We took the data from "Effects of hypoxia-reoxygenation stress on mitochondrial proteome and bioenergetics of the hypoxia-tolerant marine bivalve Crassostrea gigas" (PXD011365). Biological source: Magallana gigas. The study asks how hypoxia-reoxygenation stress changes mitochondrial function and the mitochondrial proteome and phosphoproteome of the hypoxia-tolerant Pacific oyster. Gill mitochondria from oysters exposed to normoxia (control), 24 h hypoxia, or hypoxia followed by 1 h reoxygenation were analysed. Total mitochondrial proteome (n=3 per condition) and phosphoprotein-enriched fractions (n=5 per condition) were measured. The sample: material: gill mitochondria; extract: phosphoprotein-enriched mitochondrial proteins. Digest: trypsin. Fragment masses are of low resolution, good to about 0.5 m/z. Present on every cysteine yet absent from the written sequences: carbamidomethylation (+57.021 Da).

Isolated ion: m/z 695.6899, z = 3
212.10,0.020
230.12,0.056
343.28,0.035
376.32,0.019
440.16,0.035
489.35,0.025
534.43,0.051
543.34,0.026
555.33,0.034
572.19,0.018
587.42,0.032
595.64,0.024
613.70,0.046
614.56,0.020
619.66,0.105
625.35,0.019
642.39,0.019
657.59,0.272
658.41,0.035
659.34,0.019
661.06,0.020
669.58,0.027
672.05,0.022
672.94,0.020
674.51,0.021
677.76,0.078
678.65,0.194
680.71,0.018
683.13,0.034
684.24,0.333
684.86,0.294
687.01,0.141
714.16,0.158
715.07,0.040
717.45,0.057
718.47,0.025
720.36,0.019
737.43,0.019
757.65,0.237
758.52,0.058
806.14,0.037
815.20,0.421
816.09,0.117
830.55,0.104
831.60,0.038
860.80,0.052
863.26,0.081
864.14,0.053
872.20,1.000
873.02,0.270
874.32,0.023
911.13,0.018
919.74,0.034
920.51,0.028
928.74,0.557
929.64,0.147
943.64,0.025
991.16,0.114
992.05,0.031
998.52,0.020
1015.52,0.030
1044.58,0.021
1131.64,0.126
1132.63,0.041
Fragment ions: 714.16 is y13(2+), 757.65 is y14(2+), 815.20 is y15(2+), 872.20 is y16(2+), 928.74 is y17(2+), 619.66 is y17(3+), 230.12 is b2, 343.28 is b3, 572.19 is b5, 678.65 is b13(2+), 440.16 is b4-17, 657.59 is y12(2+) or y18(3+), 863.26 is y16-18(2+) or y16-17(2+)
ID: DNLNDSISAILQASQDKPR
ID confidence: probable
Not ruled out: nothing close
Mods: none
Elemental formula: C86H145N27O33
Error: -0.9 ppm
Intensity explained: 52%
Stretches of unproven order: D1-N2, I7-A13, S14-R19